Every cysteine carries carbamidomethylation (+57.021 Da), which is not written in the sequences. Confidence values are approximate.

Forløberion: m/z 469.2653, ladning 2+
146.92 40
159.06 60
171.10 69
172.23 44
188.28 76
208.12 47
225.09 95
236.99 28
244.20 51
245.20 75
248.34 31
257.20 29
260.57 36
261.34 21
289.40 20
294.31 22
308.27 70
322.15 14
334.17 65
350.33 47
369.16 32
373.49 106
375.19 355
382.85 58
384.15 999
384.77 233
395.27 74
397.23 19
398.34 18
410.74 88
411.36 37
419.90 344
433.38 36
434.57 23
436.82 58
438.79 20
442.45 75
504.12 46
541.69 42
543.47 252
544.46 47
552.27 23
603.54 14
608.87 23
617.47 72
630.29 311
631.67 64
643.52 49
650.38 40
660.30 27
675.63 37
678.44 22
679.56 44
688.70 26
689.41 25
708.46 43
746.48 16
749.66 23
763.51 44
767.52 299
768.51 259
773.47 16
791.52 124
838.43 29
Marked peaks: y4 (543.47) | y5 +S (630.29) | y6 +H (767.52) | y6++ (384.15) | y7++ +A (419.90) | b2 +VA (171.10) | b3 +H (308.27) | b4 +S (395.27) | b6 +PW (678.44) | b7 +L (791.52) | y7-H2O++ (410.74) | b7-H2O (773.47) | a6 (650.38) | a7 (763.51) | y4 isotope (544.46)
Peptide matches:
* VAHSPWLK 99%
Modifications: none | Formula: C45H68N12O10 | Mass error: -2.2 ppm | Explained intensity: 51% | Cleavages seen: 6 of 7 | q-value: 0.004 | Precursor neutral mass: 936.516 Da | Residues whose order the peaks leave open: P5-W6

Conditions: Sample organism: Homo sapiens. Cleavage enzyme: trypsin. Instrument: LTQ Orbitrap Elite, CID. Fragment tolerance: 0.5 m/z.